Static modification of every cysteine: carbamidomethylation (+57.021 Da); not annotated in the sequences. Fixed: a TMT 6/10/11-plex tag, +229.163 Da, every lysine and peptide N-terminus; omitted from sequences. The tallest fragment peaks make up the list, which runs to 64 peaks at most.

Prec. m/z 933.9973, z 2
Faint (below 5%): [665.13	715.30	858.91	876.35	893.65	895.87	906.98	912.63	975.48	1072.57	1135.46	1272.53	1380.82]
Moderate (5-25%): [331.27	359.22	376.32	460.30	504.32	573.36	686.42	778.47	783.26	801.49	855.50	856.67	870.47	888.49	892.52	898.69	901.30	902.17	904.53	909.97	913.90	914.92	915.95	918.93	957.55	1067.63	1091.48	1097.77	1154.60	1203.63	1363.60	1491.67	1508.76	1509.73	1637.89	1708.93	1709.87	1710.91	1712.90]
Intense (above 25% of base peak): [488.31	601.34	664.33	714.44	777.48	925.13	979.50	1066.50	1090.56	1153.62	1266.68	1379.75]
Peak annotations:
m/z 376.32: y1
m/z 504.32: y2
m/z 664.33: y3
m/z 777.48: y4
m/z 892.52: y5
m/z 979.50: y6
m/z 1066.50: y7
m/z 1153.62: y8
m/z 1266.68: y9
m/z 1379.75: y10
m/z 1508.76: y11
m/z 359.22: b1
m/z 488.31: b2
m/z 601.34: b3
m/z 714.44: b4
m/z 801.49: b5
m/z 888.49: b6
m/z 975.48: b7
m/z 1090.56: b8
m/z 1203.63: b9
m/z 1363.60: b10
m/z 1491.67: b11
m/z 1135.46: y8-H2O
m/z 870.47: b6-H2O
m/z 957.55: b7-H2O
m/z 1072.57: b8-H2O
m/z 331.27: a1
m/z 460.30: a2
m/z 573.36: a3
m/z 686.42: a4
m/z 925.13: p-H2O(2+)
m/z 715.30: b4 iso1
m/z 778.47: y4 iso1
m/z 893.65: y5 iso1
m/z 1067.63: y7 iso1
m/z 1091.48: b8 iso1
m/z 1154.60: y8 iso1
m/z 1380.82: y10 iso1
m/z 1509.73: y11 iso1
Peptide matches:
* EEILSSSDICQK [0.99]
Calculated mass: 1865.9810 Da; Precursor error: -0.5 ppm; Intensity explained: 80%; Bonds covered: 11 of 11; From protein: Mismatch repair endonuclease PMS2 (PMS2, P54278); Position in protein: 582-593; Organism: Homo sapiens; Order not fixed by the main ion series: none

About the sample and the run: Taxonomy: Homo sapiens. Conditions of this sample: fraction: 18. Proteins were subjected to digestion with trypsin. Note that the data were acquired on Orbitrap Fusion Lumos with CID fragmentation. The fragment scans are low resolution (about ±0.5 m/z).